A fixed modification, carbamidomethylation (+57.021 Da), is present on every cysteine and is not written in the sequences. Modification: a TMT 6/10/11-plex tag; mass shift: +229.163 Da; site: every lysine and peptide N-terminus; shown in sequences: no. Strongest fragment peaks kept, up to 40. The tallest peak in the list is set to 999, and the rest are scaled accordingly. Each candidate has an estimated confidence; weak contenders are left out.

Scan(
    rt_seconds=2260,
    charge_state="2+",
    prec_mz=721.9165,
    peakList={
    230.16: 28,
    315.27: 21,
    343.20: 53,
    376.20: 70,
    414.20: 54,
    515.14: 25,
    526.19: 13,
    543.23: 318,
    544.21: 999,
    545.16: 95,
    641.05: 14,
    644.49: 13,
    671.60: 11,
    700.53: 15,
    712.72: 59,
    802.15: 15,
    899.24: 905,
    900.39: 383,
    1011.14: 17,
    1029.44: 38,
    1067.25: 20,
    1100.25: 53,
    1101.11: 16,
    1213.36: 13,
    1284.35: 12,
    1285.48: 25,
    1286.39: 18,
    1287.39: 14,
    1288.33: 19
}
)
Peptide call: LAEPSGDPAK (99%)
Mods: only the fixed ones
Precursor error: +0.1 ppm
Intensity explained: 90%
Protein: 14 kDa phosphohistidine phosphatase (Phpt1, Q9DAK9)
Measured neutral mass: 1441.818 Da
Peptide ends: one end was not made by the enzyme
Ion assignments: 315.27 a1 | 343.20 b1 | 376.20 y1 | 414.20 b2 | 543.23 b3 | 544.21 y3 | 545.16 y3 13C | 712.72 parent-H2O 2+ | 899.24 b7 | 900.39 y7 | 1029.44 y8

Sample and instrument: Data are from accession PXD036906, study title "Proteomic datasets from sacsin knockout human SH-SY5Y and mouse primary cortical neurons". Material from Mus musculus was analysed. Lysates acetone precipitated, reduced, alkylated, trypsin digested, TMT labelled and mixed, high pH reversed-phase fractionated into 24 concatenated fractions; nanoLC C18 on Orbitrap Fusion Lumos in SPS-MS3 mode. Proteins were proteolysed with trypsin. Precursor fragmentation: CID. Fragments were measured at unit resolution, so match them within 0.5 m/z.